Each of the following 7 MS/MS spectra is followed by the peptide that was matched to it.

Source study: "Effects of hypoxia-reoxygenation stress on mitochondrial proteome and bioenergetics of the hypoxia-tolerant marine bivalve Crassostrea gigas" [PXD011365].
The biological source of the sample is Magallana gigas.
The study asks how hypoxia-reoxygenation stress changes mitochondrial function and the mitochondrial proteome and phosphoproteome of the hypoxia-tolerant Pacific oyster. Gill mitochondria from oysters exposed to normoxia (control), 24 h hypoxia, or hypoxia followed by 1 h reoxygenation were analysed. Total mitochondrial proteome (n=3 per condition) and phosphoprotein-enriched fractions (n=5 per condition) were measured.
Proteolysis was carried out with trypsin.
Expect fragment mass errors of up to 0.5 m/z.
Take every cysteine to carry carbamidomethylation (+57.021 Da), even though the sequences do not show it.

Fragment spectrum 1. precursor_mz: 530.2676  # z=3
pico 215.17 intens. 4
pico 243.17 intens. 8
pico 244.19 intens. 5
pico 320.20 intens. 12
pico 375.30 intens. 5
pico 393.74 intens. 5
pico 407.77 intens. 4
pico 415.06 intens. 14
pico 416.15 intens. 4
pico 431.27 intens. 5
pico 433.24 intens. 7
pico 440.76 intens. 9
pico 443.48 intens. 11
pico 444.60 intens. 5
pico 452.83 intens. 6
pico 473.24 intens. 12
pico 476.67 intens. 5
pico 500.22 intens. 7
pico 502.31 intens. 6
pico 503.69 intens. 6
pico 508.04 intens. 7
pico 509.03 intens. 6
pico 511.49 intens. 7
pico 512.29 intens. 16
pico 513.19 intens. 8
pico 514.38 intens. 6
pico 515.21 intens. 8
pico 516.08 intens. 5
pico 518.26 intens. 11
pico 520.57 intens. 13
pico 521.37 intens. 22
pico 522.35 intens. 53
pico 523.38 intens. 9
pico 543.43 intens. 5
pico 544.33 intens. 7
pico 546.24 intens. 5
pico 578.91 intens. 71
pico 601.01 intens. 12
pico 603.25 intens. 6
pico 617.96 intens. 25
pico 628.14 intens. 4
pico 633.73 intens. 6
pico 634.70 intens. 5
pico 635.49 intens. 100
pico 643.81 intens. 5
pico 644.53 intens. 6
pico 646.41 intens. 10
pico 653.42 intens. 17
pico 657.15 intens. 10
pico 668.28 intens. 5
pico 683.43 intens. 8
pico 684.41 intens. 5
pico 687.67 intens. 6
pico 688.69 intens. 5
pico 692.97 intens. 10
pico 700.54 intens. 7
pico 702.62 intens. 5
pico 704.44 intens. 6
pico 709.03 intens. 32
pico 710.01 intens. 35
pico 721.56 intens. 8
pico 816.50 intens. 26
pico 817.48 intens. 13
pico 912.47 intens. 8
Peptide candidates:
  DGFLLYYPDTEKK	probable
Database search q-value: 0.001
Neutral mass: 1587.781 Da
Stretches of unproven order: D1-G2, Y7-K13
Identified fragments: 320.20 -> b3; 415.06 -> b4-18; 416.15 -> b4-18 iso1; 433.24 -> b4; 440.76 -> y7^2; 473.24 -> y11^3; 518.26 -> a5; 522.35 -> y8^2; 546.24 -> b5; 578.91 -> y9^2; 635.49 -> y10^2; 709.03 -> y11^2

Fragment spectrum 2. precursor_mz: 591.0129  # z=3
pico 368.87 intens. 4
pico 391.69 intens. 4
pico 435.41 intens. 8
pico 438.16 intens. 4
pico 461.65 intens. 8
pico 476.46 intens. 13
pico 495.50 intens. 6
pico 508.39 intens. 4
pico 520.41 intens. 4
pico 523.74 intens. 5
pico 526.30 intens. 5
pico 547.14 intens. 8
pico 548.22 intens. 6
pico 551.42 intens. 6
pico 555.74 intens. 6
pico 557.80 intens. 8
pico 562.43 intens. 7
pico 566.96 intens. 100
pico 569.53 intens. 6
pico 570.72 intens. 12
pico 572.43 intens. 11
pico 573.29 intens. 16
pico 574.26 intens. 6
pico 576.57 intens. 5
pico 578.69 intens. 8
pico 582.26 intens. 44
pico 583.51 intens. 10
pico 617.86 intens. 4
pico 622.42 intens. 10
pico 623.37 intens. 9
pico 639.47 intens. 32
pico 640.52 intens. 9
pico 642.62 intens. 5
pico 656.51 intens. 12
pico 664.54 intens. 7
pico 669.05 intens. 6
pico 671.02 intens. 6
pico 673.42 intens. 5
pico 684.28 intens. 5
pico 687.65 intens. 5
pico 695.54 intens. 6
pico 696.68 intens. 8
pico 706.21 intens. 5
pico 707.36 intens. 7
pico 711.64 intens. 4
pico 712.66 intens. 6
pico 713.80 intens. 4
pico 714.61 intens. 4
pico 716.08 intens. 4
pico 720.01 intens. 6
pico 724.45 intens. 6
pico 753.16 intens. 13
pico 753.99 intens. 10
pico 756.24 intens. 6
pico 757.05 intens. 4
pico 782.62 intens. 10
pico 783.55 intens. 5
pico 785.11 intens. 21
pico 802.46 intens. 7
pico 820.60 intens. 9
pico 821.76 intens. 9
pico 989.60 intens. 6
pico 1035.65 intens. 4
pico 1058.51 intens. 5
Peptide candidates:
  VNALQIPPGVSIFFIR	confident
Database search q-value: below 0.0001
Neutral mass: 1770.017 Da
Stretches of unproven order: V1-L4, P8-V10, F14-R16
Identified fragments: 435.41 -> y3; 508.39 -> b5-18; 526.30 -> b5; 566.96 -> y10^2; 582.26 -> y4; 622.42 -> b6-17; 639.47 -> b6; 640.52 -> b6 iso1; 687.65 -> y12^2; 695.54 -> y5; 782.62 -> y6; 783.55 -> y6 iso1; 989.60 -> b10; 1035.65 -> y9

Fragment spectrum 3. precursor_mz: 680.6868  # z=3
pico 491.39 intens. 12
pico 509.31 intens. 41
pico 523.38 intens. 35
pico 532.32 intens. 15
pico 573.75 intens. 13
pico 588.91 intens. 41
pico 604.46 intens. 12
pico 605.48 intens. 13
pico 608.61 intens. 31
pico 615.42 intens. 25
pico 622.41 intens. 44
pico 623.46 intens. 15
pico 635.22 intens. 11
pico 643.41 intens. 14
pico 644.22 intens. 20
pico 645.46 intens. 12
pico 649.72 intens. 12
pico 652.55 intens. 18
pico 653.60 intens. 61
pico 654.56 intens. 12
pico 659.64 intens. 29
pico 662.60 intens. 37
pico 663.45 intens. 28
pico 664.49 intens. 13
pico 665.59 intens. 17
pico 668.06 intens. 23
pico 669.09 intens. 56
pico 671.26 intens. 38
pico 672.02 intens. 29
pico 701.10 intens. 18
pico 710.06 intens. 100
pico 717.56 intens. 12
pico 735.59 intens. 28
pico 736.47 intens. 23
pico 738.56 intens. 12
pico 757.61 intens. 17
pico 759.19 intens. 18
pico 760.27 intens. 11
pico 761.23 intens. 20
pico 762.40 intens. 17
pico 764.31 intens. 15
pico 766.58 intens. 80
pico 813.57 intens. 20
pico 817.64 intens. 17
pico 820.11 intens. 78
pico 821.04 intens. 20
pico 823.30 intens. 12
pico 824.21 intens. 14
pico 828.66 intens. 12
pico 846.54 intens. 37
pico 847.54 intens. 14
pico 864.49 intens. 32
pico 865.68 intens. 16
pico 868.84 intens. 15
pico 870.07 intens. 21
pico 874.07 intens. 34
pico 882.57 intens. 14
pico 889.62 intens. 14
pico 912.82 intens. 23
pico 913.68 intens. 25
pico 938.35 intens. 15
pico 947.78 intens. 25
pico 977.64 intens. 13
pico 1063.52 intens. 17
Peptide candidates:
  HNYVTPTSYLELINTFK	confident
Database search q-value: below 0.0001
Neutral mass: 2039.039 Da
Stretches of unproven order: H1-T5, P6-Y9, N14-T15
Identified fragments: 509.31 -> y4; 532.32 -> b9^2; 588.91 -> b10^2; 615.42 -> b5; 622.41 -> y5; 623.46 -> y5 iso1; 653.60 -> b11^2; 710.06 -> b12^2; 735.59 -> y6; 766.58 -> b13^2; 813.57 -> y14^2 or b7; 864.49 -> y7; 865.68 -> y7 iso1; 874.07 -> b15^2; 947.78 -> b16^2; 977.64 -> y8; 1063.52 -> b9

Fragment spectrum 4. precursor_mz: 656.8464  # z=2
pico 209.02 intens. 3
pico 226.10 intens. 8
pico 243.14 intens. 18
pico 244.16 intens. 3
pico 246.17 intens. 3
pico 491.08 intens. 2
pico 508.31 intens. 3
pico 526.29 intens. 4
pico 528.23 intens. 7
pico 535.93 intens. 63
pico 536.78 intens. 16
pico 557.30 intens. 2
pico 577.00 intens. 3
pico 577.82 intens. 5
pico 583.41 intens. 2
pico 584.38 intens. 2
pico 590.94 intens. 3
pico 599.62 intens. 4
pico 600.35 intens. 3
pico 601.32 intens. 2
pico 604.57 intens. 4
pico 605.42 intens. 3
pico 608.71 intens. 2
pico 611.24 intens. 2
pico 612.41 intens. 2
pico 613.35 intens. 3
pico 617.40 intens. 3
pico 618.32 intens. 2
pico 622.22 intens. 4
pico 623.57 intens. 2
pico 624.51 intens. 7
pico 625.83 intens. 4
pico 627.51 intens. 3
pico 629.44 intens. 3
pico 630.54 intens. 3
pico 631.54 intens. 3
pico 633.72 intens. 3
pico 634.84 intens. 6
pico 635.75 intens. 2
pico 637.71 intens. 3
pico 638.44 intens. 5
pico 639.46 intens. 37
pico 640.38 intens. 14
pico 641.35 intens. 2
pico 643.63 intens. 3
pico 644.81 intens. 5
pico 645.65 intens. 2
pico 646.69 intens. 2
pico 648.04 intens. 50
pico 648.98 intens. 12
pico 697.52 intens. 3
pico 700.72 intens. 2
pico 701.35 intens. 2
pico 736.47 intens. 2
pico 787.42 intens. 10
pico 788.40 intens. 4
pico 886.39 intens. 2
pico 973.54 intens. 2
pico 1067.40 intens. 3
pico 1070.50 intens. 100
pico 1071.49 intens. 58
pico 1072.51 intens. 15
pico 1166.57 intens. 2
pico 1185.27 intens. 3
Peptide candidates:
  NQPSVENQAVVK	confident
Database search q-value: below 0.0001
Source protein: Uncharacterized protein (CGI_10008857, K1PWC8)
Protein positions: 434-445
Protein's organism: Magallana gigas
Neutral mass: 1311.678 Da
Stretches of unproven order: N1-Q2, E6-V10
Identified fragments: 226.10 -> b2-17; 243.14 -> b2; 246.17 -> y2; 508.31 -> b5-18; 535.93 -> y10^2; 648.04 -> precursor-18^2; 787.42 -> y7; 788.40 -> y7 iso1; 886.39 -> y8; 973.54 -> y9; 1067.40 -> b10; 1070.50 -> y10; 1071.49 -> y10 iso1; 1166.57 -> b11

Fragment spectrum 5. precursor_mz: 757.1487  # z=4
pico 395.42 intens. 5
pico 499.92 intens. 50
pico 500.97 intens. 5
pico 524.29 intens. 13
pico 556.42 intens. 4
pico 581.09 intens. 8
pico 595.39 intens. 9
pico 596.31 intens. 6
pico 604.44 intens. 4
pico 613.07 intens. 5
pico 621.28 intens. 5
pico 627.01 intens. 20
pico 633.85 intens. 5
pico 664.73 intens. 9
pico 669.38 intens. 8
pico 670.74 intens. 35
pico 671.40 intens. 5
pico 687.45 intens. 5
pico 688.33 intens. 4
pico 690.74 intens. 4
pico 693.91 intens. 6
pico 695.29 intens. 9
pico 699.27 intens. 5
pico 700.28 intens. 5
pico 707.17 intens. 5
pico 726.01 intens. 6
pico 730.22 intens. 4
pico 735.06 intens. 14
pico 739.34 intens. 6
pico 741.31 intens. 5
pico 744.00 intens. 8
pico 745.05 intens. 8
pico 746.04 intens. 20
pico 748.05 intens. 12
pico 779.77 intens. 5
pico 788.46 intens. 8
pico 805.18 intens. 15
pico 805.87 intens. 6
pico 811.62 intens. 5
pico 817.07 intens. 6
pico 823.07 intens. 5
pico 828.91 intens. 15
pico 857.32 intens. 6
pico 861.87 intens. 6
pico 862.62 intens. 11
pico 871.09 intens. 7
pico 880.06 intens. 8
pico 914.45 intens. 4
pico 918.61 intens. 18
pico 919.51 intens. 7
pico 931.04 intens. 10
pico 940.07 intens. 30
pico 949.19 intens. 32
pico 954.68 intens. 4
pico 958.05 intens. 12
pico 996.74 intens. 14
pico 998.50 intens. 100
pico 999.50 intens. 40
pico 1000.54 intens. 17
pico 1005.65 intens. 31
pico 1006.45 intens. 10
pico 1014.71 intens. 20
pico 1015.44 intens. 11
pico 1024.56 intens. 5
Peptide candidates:
  ELEAVAPEHTIFTSNTSSIPITDIAVAAK	probable
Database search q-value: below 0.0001
Neutral mass: 3024.566 Da
Stretches of unproven order: E1-V5, P7-I11, F12-N15, P20-I21, D23-K29
Identified fragments: 499.92 -> y10^2; 524.29 -> b5-18; 595.39 -> b6-18; 669.38 -> b12^2 or y7-18; 687.45 -> y7; 693.91 -> y14^2; 788.46 -> y8; 805.18 -> y23^3; 828.91 -> y24^3; 871.09 -> b16^2; 914.45 -> b17^2; 918.61 -> y18^2; 949.19 -> b18-18^2; 958.05 -> b18^2; 998.50 -> y10; 999.50 -> y10 iso1; 1005.65 -> b19-18^2; 1014.71 -> b19^2

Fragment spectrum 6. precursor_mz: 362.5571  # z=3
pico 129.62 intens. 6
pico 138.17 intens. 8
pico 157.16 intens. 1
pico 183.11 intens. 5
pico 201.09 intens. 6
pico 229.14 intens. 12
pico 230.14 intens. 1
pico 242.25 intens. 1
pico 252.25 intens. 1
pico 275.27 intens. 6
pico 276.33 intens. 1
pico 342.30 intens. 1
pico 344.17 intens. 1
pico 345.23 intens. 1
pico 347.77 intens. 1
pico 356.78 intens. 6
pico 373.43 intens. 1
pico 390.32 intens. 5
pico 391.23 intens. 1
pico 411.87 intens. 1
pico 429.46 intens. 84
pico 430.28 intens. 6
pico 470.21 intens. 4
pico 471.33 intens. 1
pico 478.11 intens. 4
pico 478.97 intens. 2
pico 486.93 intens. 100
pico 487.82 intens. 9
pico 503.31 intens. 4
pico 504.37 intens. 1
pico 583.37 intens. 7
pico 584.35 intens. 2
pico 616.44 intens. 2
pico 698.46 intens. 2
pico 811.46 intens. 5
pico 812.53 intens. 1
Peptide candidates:
  LDLQILDKK	confident
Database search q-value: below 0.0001
Neutral mass: 1084.649 Da
Stretches of unproven order: L3-Q4
Identified fragments: 138.17 -> y2^2; 201.09 -> a2; 229.14 -> b2; 275.27 -> y2; 356.78 -> precursor-18^3; 390.32 -> y3; 391.23 -> y3 iso1; 429.46 -> y7^2; 486.93 -> y8^2; 503.31 -> y4; 504.37 -> y4 iso1; 583.37 -> b5; 584.35 -> b5 iso1; 616.44 -> y5; 811.46 -> b7; 812.53 -> b7 iso1

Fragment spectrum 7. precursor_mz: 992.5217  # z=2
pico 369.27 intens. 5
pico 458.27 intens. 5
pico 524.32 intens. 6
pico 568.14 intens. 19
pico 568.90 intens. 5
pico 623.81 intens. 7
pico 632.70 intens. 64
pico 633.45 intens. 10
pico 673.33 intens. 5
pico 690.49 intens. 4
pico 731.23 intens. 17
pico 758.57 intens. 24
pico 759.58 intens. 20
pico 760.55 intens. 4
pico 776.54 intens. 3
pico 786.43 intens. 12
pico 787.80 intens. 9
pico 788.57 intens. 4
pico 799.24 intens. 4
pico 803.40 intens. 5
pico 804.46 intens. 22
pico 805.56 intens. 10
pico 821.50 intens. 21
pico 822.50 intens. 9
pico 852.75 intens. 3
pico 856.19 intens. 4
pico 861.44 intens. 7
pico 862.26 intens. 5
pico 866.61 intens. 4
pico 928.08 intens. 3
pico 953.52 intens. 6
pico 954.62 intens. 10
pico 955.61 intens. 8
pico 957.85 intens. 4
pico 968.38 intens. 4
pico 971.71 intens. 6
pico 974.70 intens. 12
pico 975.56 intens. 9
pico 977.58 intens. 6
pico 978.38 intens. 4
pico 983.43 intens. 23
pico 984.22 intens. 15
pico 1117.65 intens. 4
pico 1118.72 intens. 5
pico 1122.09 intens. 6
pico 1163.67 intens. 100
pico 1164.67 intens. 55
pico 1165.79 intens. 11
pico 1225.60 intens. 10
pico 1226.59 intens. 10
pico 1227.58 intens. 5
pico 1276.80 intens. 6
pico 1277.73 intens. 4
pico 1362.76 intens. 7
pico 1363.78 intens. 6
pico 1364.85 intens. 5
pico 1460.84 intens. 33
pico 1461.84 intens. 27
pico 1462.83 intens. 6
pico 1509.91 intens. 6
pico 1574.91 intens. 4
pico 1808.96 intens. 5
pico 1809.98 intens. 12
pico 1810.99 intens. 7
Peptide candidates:
  YVFNPSLPLSSDITGFVK	probable
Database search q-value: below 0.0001
Source protein: Interferon-induced protein 44-like protein (CGI_10024072, K1QUS6)
Protein positions: 312-329
Protein's organism: Magallana gigas
Neutral mass: 1983.029 Da
Stretches of unproven order: Y1-V2, P5-S6, P8-L9, S11-K18
Identified fragments: 524.32 -> b4; 690.49 -> b6-18; 731.23 -> y14^2; 787.80 -> y15^2; 803.40 -> b7-18; 804.46 -> b7-17; 805.56 -> b7-17 iso1; 821.50 -> b7; 822.50 -> b7 iso1; 861.44 -> y16^2; 866.61 -> y8; 953.52 -> y9; 983.43 -> precursor-18^2; 1118.72 -> b10; 1163.67 -> y11; 1164.67 -> y11 iso1; 1276.80 -> y12; 1277.73 -> y12 iso1; 1460.84 -> y14; 1461.84 -> y14 iso1; 1809.98 -> a17